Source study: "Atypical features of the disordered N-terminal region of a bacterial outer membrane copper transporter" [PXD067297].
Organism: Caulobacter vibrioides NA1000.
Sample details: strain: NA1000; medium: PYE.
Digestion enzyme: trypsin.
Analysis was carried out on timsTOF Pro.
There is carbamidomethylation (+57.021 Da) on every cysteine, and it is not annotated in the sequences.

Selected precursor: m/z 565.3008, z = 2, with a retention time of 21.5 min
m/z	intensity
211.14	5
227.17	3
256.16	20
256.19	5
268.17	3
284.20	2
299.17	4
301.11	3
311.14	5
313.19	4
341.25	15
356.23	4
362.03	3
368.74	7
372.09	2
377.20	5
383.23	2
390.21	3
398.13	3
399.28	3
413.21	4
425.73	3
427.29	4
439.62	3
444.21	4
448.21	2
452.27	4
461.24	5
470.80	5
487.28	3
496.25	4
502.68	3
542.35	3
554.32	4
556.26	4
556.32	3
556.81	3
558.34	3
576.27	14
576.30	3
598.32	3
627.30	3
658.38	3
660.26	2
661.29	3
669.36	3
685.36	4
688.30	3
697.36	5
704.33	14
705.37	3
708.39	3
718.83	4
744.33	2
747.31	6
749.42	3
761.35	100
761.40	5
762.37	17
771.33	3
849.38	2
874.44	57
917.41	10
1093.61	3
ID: AALIGQN(+0.98)AASGR (60%); else AALLGQN(+0.98)AASGR (35%)
These differ only by I and L, which have the same mass.
Observed mass: 1128.587 Da
Interpreted peaks under the best match: 256.16 (b3); 284.20 (int. LIG); 299.17 (int. IGQ); 301.11 (int. GQN(+0.98)); 390.21 (y4); 461.24 (y5); 554.32 (b6); 576.27 (y6); 669.36 (b7); 704.33 (y7); 744.33 (y8-17); 761.35 (y8); 874.44 (y9)